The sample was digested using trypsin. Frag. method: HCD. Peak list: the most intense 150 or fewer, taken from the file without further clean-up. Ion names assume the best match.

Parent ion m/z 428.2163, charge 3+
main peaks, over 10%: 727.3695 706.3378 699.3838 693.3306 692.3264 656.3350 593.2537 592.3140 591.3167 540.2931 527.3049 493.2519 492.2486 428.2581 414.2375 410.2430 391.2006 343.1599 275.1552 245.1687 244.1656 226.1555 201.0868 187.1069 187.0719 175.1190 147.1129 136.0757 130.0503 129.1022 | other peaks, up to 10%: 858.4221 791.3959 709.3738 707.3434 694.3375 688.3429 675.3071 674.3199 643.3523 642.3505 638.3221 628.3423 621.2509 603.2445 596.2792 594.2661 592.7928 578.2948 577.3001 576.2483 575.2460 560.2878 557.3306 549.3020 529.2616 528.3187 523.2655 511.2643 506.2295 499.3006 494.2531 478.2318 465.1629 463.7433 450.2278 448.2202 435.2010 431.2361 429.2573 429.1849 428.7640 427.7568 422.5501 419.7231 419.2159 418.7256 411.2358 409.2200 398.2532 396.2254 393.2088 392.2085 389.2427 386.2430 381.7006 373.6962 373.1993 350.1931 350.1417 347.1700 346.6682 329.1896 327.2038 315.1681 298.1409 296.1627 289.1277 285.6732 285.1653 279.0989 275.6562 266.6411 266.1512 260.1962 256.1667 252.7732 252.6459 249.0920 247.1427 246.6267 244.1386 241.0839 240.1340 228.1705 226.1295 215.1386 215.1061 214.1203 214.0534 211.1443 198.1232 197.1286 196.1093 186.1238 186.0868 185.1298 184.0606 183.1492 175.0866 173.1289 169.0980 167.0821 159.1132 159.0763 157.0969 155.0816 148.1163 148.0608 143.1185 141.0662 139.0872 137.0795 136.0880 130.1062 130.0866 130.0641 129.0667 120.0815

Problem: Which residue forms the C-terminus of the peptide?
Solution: It is lysine (K).

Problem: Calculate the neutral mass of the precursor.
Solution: M = (m/z − 1.00728) × 3 = 1281.627 Da.

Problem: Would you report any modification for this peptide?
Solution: Yes, the peptide bears oxidation on M9.

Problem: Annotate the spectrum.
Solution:
147.1129 → y1
244.1656 → y2
391.2006 → y3
492.2486 → y4
246.6267 → y4²⁺
591.3167 → y5
296.1627 → y5²⁺
706.3378 → y6
228.1705 → b2
414.2375 → b4
577.3001 → b5
692.3264 → b6
346.6682 → b6²⁺
791.3959 → b7
129.1022 → y1-H2O
130.0866 → y1-NH3
226.1555 → y2-H2O
327.2038 → y3-CH4SO
642.3505 → y6-CH4SO
211.1443 → b2-NH3
396.2254 → b4-H2O
674.3199 → b6-H2O
386.2430 → a4
549.3020 → a5
315.1681 → int KGE
465.1629 → int GEYD
478.2318 → int KGEY
136.0757 → immonium Y
137.0795 → immonium Y 13C
148.1163 → y1 13C
245.1687 → y2 13C
347.1700 → b6²⁺ 13C
493.2519 → y4 13C
494.2531 → y4 13C2
643.3523 → y6-CH4SO 13C
693.3306 → b6 13C
694.3375 → b6 13C2
707.3434 → y6 13C

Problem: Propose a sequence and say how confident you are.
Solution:
1. VKGEYDVTM(ox)PK [0.99]

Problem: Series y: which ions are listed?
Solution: y1, y2, y3, y4, y5 and y6.

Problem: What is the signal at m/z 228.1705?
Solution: At m/z 228.1705 the ion is b2, which denotes the first 2 residues (VK), charge 1+.

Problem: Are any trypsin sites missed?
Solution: 1 found, after K2.